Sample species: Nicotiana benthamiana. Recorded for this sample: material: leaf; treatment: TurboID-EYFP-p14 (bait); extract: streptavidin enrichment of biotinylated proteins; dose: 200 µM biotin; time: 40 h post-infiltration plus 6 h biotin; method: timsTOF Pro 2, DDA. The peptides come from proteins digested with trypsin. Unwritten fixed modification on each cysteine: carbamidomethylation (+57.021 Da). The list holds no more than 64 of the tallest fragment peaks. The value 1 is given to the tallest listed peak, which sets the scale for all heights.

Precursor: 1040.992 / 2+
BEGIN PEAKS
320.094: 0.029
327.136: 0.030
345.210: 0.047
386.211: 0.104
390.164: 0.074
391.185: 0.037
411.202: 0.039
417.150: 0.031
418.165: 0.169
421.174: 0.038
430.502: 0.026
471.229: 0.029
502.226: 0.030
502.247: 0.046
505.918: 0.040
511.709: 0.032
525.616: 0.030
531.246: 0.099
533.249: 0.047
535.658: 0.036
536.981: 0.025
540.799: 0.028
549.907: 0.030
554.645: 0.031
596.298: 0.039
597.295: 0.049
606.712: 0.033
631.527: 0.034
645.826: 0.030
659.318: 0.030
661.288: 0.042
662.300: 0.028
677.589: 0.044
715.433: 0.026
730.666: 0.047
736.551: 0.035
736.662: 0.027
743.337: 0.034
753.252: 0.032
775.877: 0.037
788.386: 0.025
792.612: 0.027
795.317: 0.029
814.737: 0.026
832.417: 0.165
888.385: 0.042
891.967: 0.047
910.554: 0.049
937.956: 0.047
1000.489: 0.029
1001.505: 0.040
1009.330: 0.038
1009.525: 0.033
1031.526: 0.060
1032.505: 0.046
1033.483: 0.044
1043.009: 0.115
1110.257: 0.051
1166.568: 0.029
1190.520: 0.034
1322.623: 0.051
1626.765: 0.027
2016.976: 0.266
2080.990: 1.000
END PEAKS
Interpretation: (+42.01)-M(+15.99)EVIEVEDSGGYSLKPNR
ID confidence: fairly high
Not ruled out: none close
Mods: acetylation on the N-terminus and oxidation on M1; Intensity explained: 21%; Bonds covered: 5 of 17; Measured neutral mass: 2079.969 Da; Order taken from the database: M1-V3, E5-V6, D8-K15, P16-R18
Assignments:
386.21  y3 +PNR
597.30  y11++
1322.62  y12 +E
775.88  y14++ +EV
832.42  y15++ +I
418.17  b3 +(+42.01)-M(+15.99)EV
531.25  b4 +I
888.39  b7 +EVE
937.96  y17-NH3++
390.16  a3